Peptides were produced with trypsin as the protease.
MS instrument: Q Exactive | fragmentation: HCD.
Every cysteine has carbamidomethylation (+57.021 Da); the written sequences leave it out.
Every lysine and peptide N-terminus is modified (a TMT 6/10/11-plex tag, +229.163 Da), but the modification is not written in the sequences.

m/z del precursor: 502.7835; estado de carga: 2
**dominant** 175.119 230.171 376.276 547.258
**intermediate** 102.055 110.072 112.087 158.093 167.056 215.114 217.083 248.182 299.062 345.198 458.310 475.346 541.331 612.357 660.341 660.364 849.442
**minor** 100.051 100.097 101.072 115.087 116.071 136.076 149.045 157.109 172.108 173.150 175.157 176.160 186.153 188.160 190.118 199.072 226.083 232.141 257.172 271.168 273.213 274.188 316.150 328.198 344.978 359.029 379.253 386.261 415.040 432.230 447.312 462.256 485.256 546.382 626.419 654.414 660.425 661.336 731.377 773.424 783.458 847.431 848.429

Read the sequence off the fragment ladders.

Precursor m/z = 502.7835, charge = 2+, neutral mass = 1003.552 Da.

Start at 19.018 (water plus a proton) and follow the y series from the C-terminus:
y1 175.119: +156.101 = R
y2 232.141: +57.022 = G
y4 458.310: +226.169 = possibly L/I + L/I
y6 660.364: +202.054 = a gap, perhaps D + S
From the final y ion to the whole peptide (MH+): 344.20 = D with the terminal +229.16

b fragments, read from the N-terminus, starting with one proton (1.007):
b1 345.198: +344.191 = D with the terminal +229.16
b2 432.230: +87.032 = S
b3 547.258: +115.028 = D
b4 660.341: +113.083 = L/I
b5 773.424: +113.083 = L/I
From: last b ion; to: whole peptide (MH+ - H2O); difference: 213.13 = a gap, perhaps G + R, or N + V

matched_peptide = DSDIIGR; calculated_mass = 1003.550 Da. These steps cannot tell L from I.

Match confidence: confident
Labelled peaks: {"112.087": "immonium R-NH3", "157.109": "y1-H2O", "158.093": "y1-NH3", "175.119": "y1", "215.114": "y2-NH3", "230.171": "whole tag", "232.141": "y2", "316.150": "internal SDI", "328.198": "y3-NH3", "345.198": "b1", "432.230": "b2", "458.310": "y4", "547.258": "b3", "660.341": "b4", "660.364": "y6", "773.424": "b5"}